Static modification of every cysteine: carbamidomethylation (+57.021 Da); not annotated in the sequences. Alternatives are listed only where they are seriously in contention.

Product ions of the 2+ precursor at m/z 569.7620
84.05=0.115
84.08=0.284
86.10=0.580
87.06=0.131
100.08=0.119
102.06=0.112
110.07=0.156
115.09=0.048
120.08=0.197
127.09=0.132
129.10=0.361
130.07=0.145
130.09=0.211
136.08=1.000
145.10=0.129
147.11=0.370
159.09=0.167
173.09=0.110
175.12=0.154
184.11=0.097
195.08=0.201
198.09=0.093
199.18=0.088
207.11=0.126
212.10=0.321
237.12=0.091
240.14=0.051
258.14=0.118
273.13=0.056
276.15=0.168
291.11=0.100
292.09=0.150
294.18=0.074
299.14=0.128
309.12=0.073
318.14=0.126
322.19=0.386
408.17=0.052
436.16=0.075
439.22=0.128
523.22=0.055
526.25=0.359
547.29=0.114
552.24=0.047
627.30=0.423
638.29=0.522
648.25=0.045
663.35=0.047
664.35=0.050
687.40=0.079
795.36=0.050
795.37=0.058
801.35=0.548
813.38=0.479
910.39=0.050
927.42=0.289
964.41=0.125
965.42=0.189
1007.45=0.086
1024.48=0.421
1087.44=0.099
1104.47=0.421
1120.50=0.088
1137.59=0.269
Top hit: NPNWTSYEK
How sure: 99%
Mass error: +0.3 ppm | Cleavages seen: 8 of 8 | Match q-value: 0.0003 | Observed mass: 1137.509 Da | Order taken from the database: none
Peak labels: y1 = 147.11, y2 = 276.15, y3 = 439.22, y4 = 526.25, y5 = 627.30, y6 = 813.38, y7 = 927.42, y8 = 1024.48, b2 = 212.10, y1-H2O = 129.10, y1-NH3 = 130.09, y2-H2O = 258.14, y6-H2O = 795.37, y7-NH3 = 910.39, y8-NH3 = 1007.45, b2-NH3 = 195.08, b3-NH3 = 309.12, a1 = 87.06, a2 = 184.11, E-H2O immonium = 84.05, K-NH3 immonium = 84.08, E immonium = 102.06, Y immonium = 136.08, W immonium = 159.09

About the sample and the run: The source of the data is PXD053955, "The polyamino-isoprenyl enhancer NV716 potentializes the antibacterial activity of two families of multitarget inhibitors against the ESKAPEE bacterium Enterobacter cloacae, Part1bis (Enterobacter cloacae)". The analysed material came from Enterobacter cloacae. Sample conditions: strain: ATCC 23355; material: cell lysate; extract: streptavidin enrichment of click-labelled proteins. Proteins were cut into peptides with trypsin. Measured on Q Exactive Plus. Fragments with a clear isotope pattern were recalculated as singly charged ions.